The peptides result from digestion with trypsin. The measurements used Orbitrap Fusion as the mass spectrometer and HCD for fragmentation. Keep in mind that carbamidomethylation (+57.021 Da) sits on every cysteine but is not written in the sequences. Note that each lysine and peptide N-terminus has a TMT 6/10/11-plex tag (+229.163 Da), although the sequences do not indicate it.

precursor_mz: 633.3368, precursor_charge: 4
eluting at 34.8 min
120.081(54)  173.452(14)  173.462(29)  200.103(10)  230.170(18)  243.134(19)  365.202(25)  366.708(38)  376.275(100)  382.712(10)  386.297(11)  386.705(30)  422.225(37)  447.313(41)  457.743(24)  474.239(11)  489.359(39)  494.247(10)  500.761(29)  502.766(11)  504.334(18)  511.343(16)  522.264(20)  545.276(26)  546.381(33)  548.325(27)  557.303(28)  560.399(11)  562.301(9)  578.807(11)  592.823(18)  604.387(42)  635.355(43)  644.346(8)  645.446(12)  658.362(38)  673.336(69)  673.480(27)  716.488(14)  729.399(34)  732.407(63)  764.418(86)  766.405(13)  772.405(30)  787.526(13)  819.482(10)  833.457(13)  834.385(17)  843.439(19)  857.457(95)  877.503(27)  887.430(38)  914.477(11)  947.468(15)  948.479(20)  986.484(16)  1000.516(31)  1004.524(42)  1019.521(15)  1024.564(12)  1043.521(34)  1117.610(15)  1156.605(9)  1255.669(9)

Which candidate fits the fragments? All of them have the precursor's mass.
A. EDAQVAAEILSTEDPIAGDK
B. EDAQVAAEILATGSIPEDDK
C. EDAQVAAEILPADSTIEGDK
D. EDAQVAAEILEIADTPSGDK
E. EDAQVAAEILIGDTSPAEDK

Which one? D, EDAQVAAEILEIADTPSGDK.

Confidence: 0.99
Peak identities: 230.17 tag ion, 366.71 y5++, 376.28 y1, 474.24 b2, 545.28 b3, 548.33 y3, 635.36 y4, 673.34 b4, 732.41 y5, 772.41 b5, 833.46 y6, 843.44 b6, 914.48 b7, 948.48 y7, 1019.52 y8, 1043.52 b8, 1156.61 b9